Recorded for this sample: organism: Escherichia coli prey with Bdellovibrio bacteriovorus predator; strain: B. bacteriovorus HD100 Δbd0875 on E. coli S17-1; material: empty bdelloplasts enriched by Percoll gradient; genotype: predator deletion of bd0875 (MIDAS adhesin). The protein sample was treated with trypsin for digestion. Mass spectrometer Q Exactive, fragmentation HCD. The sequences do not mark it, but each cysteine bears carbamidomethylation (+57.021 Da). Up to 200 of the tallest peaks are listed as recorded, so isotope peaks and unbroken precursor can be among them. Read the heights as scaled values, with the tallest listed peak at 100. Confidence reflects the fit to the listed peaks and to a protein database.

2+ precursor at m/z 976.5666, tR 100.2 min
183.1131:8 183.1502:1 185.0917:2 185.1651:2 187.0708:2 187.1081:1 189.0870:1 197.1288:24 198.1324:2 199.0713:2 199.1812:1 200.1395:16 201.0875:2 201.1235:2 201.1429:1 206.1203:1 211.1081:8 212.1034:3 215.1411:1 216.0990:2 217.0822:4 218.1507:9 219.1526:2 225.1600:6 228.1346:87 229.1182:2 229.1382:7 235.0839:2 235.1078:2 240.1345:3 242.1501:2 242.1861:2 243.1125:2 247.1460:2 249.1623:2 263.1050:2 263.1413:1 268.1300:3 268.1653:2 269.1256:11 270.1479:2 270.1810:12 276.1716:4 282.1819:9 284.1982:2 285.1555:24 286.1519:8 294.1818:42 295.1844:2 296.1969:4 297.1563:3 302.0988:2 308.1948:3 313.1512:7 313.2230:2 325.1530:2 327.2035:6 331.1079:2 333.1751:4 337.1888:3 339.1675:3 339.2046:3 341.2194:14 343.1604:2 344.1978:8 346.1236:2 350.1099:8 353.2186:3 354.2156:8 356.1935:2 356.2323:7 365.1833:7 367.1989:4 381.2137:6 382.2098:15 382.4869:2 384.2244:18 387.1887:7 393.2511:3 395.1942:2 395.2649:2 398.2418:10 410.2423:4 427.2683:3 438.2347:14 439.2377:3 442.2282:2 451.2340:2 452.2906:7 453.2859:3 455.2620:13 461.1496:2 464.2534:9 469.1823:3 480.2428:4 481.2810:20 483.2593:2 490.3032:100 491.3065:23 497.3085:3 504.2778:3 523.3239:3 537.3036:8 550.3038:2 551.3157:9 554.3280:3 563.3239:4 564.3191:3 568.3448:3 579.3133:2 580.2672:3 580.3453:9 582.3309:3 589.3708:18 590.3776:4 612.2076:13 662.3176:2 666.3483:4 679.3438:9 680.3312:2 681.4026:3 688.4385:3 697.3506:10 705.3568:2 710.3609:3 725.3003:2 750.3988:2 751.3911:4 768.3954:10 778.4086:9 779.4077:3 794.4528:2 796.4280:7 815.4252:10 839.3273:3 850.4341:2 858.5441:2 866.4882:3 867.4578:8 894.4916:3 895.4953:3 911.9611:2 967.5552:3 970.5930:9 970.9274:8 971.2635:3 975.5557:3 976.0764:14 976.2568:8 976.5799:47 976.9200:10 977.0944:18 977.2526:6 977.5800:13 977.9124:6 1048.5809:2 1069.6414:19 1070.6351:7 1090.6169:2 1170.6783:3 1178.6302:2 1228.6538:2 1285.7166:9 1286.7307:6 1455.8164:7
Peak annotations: y2 +FK 294.1818; y3 +V 393.2511; y4 +P 490.3032; y5 +V 589.3708; y6 +V 688.4385; y8 +GL 858.5441; y10 +PN 1069.6414; y11 +T 1170.6783; y12 +D 1285.7166; y14 +AV 1455.8164; b2 +IN 228.1346; b3 +I 341.2194; b4 +G 398.2418; b5 +V 497.3085; b6 +A 568.3448; y2-H2O 276.1716; b2-NH3 211.1081; b4-NH3 381.2137; b6-NH3 551.3157; a2 200.1395; a3 313.2230; prec-H2O^2 967.5552; int. DT-CO 189.0870; int. VP 197.1288; int. DT-H2O 199.0713; int. PN 212.1034; int. DT 217.0822; int. VF 247.1460; int. PNG 269.1256; int. IGV 270.1810; int. NIG 285.1555; int. VVP 296.1969; int. TPN 313.1512; int. GVAV 327.2035; int. PVF 344.1978; int. PNGL 382.2098; int. NIGV 384.2244; int. AVDT 387.1887; int. VVPV 395.2649; int. PNGLV 481.2810; int. PNGLVV 580.3453; int. VP iso1 198.1324; a2 iso1 201.1429; b2 iso1 229.1382; y2 iso1 295.1844; y4 iso1 491.3065; y5 iso1 590.3776; y12 iso1 1286.7307
Best match: INIGVAVDTPNGLVVPVFK (0.99)
Formula: C91H150N22O25; Precursor mass error: +2.3 ppm; Share of listed intensity explained: 52%; Bond coverage: 14 of 18; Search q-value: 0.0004; Precursor neutral mass: 1951.119 Da; Specificity: one end was not made by the enzyme